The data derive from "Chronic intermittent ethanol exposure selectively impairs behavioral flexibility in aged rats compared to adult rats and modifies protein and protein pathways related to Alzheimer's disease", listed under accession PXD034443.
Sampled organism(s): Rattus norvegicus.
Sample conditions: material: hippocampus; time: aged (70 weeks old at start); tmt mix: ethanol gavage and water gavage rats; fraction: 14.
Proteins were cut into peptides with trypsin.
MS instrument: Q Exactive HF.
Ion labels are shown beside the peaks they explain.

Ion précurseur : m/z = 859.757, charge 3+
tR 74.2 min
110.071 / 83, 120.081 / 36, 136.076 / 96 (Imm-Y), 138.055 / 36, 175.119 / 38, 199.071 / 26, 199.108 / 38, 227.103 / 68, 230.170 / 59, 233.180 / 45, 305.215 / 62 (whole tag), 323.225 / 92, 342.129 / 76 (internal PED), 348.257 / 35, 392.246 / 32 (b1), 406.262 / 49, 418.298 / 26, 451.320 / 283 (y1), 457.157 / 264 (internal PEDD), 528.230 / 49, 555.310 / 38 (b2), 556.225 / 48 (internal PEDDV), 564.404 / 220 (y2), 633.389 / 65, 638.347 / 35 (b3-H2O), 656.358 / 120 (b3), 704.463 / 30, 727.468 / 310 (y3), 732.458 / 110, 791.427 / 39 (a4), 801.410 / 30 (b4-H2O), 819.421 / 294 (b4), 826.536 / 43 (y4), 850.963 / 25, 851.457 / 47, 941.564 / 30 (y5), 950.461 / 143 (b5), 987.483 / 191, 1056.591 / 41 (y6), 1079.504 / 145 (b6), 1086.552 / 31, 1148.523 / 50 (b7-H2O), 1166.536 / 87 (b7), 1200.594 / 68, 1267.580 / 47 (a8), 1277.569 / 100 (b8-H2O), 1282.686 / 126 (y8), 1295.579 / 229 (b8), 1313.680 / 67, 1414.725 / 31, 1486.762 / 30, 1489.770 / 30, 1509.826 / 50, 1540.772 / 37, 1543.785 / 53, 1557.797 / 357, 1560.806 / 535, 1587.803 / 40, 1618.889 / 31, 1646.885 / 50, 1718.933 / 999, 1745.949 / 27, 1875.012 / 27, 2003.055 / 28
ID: [TMTpro]-SYTYMESEPEDDVYLK[TMTpro], 0.99
Modifications: a TMTpro tag on the N-terminus and a TMTpro tag on K16
Molecular formula: C103[13C]14H175N19[15N]4O39S
Matched intensity: 45%
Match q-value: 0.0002
Protein: Large ribosomal subunit protein uL1m (Mrpl1, D3ZFE9)
Organism: Rattus norvegicus
Measured neutral mass: 2576.249 Da
Residues the ladder does not order: P9-E10